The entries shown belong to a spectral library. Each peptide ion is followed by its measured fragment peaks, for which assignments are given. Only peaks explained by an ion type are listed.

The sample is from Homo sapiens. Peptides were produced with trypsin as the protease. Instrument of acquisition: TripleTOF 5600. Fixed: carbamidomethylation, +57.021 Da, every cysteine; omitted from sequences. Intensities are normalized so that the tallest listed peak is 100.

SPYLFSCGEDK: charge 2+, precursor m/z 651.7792
262.141=24 y2+;330.143=19 b3-H2O+;348.157=60 b3+;461.240=24 b4+;462.129=22 CGED internal;
608.264=33 y10++;608.314=13 b5+;695.271=30 y6+;842.325=100 y7+;955.430=60 y8+;
1118.473=45 y9+
Est. probability: 0.99

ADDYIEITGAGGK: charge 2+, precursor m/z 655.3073
86.099=19 imm. L/I;136.078=17 imm. Y;187.075=17 b2+;261.155=41 y3+;302.101=87 b3+;
332.194=26 y4+;389.214=43 y5+;465.152=31 b4+;490.257=74 y6+;603.344=82 y7+;
707.275=17 b6+;732.393=100 y8+;845.475=35 y9+;1008.524=13 y10+
Est. probability: 0.99

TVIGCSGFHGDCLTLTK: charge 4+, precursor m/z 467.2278
201.122=15 b2+;230.148=13 y2-H2O+;314.211=18 b3+;361.246=41 y3+;444.282=13 y4-H2O+;
462.292=100 y4+;514.252=11 y9-NH3++;522.762=14 y9++;575.366=19 y5+;587.286=13 y10-H2O++;
624.810=11 y11++;646.274=19 b12++;659.320=21 y12-H2O++;668.320=40 y12++;768.338=11 y14-NH3++;
776.844=53 y14++;907.445=19 y8+
Est. probability: 0.99